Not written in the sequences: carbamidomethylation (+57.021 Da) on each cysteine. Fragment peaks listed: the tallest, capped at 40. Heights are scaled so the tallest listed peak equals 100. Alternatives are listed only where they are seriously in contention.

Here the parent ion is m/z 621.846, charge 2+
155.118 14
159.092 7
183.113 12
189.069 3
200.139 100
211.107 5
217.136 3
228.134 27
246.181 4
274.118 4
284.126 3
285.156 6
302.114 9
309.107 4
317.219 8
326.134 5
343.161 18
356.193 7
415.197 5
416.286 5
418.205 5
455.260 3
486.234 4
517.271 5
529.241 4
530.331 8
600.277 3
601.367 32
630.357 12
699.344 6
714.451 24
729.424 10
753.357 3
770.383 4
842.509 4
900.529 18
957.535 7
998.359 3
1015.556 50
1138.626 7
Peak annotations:
246.18 y2
317.22 y3
416.29 y4
530.33 y5
601.37 y6
714.45 y7
900.53 y8
1015.56 y9
228.13 b2
343.16 b3
529.24 b4
211.11 b2-17
326.13 b3-17
200.14 a2
274.12 int DW-28
285.16 int ANV
302.11 int DW
356.19 int ANVA
415.20 int IDW
486.23 int DWIA
159.09 Imm-W
Peptide call: NIDWIANVAVK
Match probability: 0.99
Lower-ranked matches: none found
Elemental formula: C57H91N15O16; Explained intensity: 76%; Cleavages seen: 8 of 10; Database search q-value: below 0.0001; Neutral mass: 1241.677 Da

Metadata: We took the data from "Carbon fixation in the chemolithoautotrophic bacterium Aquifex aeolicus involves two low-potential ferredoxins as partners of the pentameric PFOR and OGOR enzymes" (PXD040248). Species: Aquifex aeolicus. Sample details: strain: VF5; material: cells; medium: SME mineral medium with thiosulfate under H2/CO2; time: late exponential phase; extract: total protein extract (5% SDS), S-Trap digestion. Digestion enzyme: trypsin. Measured on Q Exactive (HCD).